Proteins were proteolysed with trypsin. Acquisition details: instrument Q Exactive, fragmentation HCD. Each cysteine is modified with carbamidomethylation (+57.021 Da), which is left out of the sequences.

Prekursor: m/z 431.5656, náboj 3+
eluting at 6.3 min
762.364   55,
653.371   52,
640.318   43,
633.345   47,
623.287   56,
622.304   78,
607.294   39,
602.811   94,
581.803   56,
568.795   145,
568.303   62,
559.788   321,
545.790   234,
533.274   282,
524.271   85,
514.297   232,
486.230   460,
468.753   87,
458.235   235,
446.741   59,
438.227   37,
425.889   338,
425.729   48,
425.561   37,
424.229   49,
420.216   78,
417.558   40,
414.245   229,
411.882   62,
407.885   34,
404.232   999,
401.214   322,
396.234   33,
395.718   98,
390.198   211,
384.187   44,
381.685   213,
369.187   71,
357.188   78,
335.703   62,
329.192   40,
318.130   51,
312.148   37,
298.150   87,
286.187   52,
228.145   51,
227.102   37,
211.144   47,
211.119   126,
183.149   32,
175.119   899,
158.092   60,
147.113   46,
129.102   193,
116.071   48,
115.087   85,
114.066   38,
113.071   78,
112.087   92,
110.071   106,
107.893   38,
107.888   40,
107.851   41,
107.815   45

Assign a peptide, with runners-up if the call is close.
AREEHRIPER 99%

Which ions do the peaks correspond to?
110.071 [imm H], 112.087 [imm R-NH3], 158.092 [y1-NH3], 175.119 [y1], 183.149 [internal IP-CO], 211.119 [b2-NH3], 211.144 [internal IP], 227.102 [internal PE], 228.145 [b2], 312.148 [b5^2+], 329.192 [a3], 335.703 [y5^2+], 357.188 [b3], 381.685 [b6-NH3^2+], 384.187 [y3-NH3], 390.198 [b6^2+], 395.718 [y6-NH3^2+], 401.214 [y3], 404.232 [y6^2+], 407.885 [y9^3+], 425.561 [parent-H2O^3+], 425.889 [parent-NH3^3+], 438.227 [b7-NH3^2+], 446.741 [b7^2+], 458.235 [a4], 468.753 [y7^2+], 486.230 [b4], 514.297 [y4], 524.271 [y8-H2O^2+], 533.274 [y8^2+], 559.788 [b9^2+], 602.811 [y9-NH3^2+], 623.287 [b5], 653.371 [y5-NH3], 762.364 [b6-NH3]